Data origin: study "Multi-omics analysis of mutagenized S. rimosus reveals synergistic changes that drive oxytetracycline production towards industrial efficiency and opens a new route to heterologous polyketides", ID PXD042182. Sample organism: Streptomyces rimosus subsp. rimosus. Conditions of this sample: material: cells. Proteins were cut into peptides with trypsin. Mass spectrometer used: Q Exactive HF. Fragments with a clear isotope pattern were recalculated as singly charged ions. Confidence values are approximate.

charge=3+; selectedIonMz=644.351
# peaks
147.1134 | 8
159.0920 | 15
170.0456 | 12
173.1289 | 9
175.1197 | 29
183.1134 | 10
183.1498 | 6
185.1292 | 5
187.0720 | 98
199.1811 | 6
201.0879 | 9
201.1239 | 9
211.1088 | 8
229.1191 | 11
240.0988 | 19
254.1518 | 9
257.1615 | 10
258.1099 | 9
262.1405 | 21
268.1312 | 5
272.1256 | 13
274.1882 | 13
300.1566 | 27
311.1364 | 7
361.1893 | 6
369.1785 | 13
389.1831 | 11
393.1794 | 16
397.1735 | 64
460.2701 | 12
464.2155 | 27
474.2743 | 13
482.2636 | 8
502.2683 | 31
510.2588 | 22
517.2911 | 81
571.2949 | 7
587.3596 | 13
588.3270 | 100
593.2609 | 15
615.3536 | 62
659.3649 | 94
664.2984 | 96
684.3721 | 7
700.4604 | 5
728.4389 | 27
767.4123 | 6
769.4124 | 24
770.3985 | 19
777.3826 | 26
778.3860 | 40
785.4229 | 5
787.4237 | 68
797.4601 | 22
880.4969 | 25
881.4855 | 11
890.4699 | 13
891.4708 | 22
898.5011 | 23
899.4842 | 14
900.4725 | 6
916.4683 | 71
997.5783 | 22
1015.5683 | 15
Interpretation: LPSGFLLSTVEQAAGWVR
Match probability: 0.98
PTMs: none
Chemical formula: C89H139N23O25
Theoretical neutral mass: 1930.0312 Da
Share of listed intensity explained: 54%
Cleavages seen: 11 of 17
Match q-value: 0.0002
From protein: NADH-quinone oxidoreductase subunit B (nqo2, A0ABY3Z5H9)
Protein positions: 7-24
Observed mass: 1930.031 Da
Order not shown by the fragments: L1-F5, S8-V10
Fragment annotation: 159.0920 imm(W) | 173.1289 LS-CO internal | 175.1197 y1 | 183.1134 LS-H2O internal | 183.1498 a2 | 201.1239 LS internal | 211.1088 VE-H2O internal | 229.1191 VE internal | 240.0988 EQ-H2O internal | 257.1615 y2-NH3 | 258.1099 EQ internal | 274.1882 y2 | 389.1831 PSGF internal | 460.2701 y3 | 474.2743 a5 | 502.2683 b5 | 517.2911 y4 | 587.3596 a6 | 588.3270 y5 | 615.3536 b6 | 659.3649 y6 | 728.4389 b7 | 770.3985 y7-NH3 | 787.4237 y7 | 797.4601 b8-H2O | 898.5011 b9-H2O | 900.4725 y17-H2O++ | 916.4683 y8 | 997.5783 b10-H2O